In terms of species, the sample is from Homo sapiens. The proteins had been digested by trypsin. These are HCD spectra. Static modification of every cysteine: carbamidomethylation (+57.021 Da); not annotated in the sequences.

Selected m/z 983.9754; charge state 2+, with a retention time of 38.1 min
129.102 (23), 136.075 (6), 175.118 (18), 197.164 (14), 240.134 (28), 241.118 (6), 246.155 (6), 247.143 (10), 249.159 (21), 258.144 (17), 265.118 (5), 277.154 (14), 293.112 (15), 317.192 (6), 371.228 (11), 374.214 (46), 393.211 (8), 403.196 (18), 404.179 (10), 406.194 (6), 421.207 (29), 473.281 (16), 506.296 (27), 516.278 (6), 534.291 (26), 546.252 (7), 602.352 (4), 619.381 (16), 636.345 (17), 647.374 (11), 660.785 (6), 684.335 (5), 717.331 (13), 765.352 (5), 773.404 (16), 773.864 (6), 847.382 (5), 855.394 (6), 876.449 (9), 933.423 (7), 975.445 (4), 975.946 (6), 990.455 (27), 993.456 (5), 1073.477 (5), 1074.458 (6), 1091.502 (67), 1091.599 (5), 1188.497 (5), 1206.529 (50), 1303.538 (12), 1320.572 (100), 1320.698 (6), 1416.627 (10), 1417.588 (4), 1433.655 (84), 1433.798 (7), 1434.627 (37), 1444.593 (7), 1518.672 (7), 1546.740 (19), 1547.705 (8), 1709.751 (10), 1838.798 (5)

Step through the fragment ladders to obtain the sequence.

The precursor's neutral mass is 1965.936 Da, given m/z 983.9754 and charge 2+.

Reading from the C-terminal end, the y series starts at water plus a proton (19.018):
y1 175.118: +156.100 = R
y2 246.155: +71.037 = A
y3 317.192: +71.037 = A
y4 374.214: +57.022 = G
y5 473.281: +99.067 = V
y6 636.345: +163.064 = Y
y7 773.404: +137.059 = H
y9 990.455: +217.051 = possibly C(+57.02) + G
y10 1091.502: +101.047 = T
y11 1206.529: +115.027 = D
y12 1320.572: +114.043 = N
y13 1433.655: +113.083 = L/I
y14 1546.740: +113.085 = L/I
Last y -> MH+ (whole peptide): 420.20 = a stretch that the mass alone does not identify

The b ladder begins at 1.007 (a proton) and is read from the N-terminus:
b2 258.144: +257.137 = possibly E + K, or R + T
b3 421.207: +163.063 = Y
b4 534.291: +113.084 = L/I
b5 647.374: +113.083 = L/I
b7 876.449: +229.075 = possibly D + N

Combined: <gap 257.137>YLLNDT<gap 217.051>HYVGAAR. These steps give only the mass of each gap. Read L as L or I.

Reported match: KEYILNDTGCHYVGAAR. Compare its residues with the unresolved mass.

Gap 257.137 -> KE (257.138)
Gap 217.051 -> GC[+57.0215] (217.052)
Its calculated mass is 1965.937 Da, and the precursor gives 1965.936.

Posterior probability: 99%
Peak identities: y1 at 175.118, y2 at 246.155, y3 at 317.192, y4 at 374.214, y5 at 473.281, y6 at 636.345, y7 at 773.404, y9 at 990.455, y10 at 1091.502, y10^2 at 546.252, y11 at 1206.529, y12 at 1320.572, y12^2 at 660.785, y13 at 1433.655, y13^2 at 717.331, y14 at 1546.740, b2 at 258.144, b3 at 421.207, b4 at 534.291, b5 at 647.374, b7 at 876.449, y12-NH3 at 1303.538, y13-NH3 at 1416.627, b2-H2O at 240.134, b2-NH3 at 241.118, b3-H2O at 403.196, b3-NH3 at 404.179, b4-H2O at 516.278, a3 at 393.211, a4 at 506.296, a5 at 619.381, YI-CO internal at 249.159, EY-CO internal at 265.118, YI internal at 277.154, EY internal at 293.112, EYI internal at 406.194, imm(Y) at 136.075